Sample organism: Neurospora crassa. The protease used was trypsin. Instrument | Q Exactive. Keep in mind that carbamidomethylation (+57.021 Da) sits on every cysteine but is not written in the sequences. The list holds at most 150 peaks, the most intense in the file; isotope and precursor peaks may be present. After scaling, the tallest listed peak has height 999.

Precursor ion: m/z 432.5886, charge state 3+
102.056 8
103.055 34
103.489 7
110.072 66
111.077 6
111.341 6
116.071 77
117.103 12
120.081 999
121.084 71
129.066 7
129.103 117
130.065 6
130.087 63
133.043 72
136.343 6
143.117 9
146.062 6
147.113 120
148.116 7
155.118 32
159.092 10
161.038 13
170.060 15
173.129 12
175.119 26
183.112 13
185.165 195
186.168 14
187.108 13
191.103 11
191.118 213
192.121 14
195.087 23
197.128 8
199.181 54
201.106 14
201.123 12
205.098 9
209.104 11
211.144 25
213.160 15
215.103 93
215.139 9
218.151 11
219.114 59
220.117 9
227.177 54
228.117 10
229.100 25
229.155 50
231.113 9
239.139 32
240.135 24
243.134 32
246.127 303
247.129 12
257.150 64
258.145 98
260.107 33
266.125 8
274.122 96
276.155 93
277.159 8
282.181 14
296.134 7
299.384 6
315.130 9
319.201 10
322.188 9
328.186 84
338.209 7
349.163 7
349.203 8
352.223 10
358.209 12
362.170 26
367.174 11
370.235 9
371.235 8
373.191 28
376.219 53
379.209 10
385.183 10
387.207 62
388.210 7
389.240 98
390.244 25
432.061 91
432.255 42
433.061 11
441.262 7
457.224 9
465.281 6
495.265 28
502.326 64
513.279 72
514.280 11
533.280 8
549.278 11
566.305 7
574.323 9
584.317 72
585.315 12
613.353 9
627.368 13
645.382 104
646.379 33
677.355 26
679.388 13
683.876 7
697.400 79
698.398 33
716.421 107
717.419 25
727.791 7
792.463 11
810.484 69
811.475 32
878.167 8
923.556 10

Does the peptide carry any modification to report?
None to report.

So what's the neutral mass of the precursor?
1294.744 Da. Working: subtract the proton mass 1.00728 from the m/z, then multiply by 3.

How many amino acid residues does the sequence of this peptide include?
12 amino acid residues.

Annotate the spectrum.
imm H = 110.07, imm H isotope = 111.08, y1-H2O = 129.10, y1-NH3 = 130.09, imm C(cam) = 133.04, y1 = 147.11, y1 isotope = 148.12, a2 = 185.17, a2 isotope = 186.17, y2-NH3 = 201.12, b2 = 213.16, y2 = 218.15, internal-AHG = 266.13, internal-HGT = 296.13, y3 = 319.20, internal-LAH = 322.19, y7 2+ = 349.20, y4-H2O = 358.21, internal-AHGT = 367.17, b3 = 373.19, y4 = 376.22, internal-LAHG = 379.21, internal-CLL = 387.21, internal-CLL isotope = 388.21, y5-H2O = 495.27, y5 = 513.28, y5 isotope = 514.28, y6-H2O = 566.31, y6 = 584.32, y6 isotope = 585.32, y7-H2O = 679.39, y7 = 697.40, y7 isotope = 698.40, y8 = 810.48

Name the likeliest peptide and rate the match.
LVCLLLAHGTAK
Confidence in the match: firm
Other possibilities: nothing close

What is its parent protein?
Pumilio domain-containing protein (NCU09380, Q7SCW4), residues 350 to 361.

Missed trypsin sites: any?
No.